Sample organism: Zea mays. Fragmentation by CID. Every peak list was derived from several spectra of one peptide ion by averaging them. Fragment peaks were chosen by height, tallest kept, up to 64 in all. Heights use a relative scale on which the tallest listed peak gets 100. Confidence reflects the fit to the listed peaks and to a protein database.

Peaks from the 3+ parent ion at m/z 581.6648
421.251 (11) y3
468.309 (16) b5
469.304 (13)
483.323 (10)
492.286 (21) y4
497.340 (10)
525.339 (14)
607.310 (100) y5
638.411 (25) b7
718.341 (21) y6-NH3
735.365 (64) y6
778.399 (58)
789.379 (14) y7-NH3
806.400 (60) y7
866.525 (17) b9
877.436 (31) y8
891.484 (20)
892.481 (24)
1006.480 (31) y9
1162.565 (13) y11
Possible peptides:
  LLAGLLGVEAAQDAVFR [firm, 99%]
PTMs: none | Formula: C79H131N21O23 | Calculated mass: 1741.9727 Da | Intensity explained: 74% | Bonds covered: 10 of 16 | Residues whose order the peaks leave open: L1-L5, V15-R17